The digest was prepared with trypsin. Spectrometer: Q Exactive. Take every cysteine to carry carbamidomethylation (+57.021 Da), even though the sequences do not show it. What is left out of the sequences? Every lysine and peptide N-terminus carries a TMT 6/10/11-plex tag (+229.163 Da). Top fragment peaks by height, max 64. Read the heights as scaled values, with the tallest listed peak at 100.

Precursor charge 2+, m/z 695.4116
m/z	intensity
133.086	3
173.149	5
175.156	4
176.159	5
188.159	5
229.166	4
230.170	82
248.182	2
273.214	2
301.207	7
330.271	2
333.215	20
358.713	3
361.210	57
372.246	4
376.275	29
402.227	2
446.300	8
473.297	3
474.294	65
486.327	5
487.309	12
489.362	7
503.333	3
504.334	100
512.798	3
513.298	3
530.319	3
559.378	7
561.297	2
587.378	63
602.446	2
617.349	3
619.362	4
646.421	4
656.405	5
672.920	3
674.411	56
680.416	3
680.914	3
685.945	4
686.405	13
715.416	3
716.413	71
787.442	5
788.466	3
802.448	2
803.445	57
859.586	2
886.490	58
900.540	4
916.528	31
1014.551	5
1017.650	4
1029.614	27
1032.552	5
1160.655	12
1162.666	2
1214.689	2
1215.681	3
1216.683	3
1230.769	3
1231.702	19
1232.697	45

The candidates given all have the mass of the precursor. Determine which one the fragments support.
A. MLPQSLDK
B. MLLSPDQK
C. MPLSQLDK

The answer is B, MLLSPDQK. Matches (b and y ions) = 6 for A, 15 for B and 4 for C.

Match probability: 0.99
Fragment annotation: 376.275 (y1); 504.334 (y2); 619.362 (y3); 716.413 (y4); 358.713 (y4²⁺); 803.445 (y5); 402.227 (y5²⁺); 916.528 (y6); 1029.614 (y7); 361.210 (b1); 474.294 (b2); 587.378 (b3); 674.411 (b4); 886.490 (b6); 1014.551 (b7); 486.327 (y2-H2O); 487.309 (y2-NH3); 656.405 (b4-H2O); 333.215 (a1); 446.300 (a2); 559.378 (a3); 686.405 (precursor-H2O²⁺); 230.170 (intact tag)
Probably mixed in: AAGTSGLILK (2+, m/z 694.95): 372.246 (b2); 489.362 (y2); 602.446 (y3); 617.349 (b5); 859.586 (y6); 900.540 (b8); 1017.650 (y8)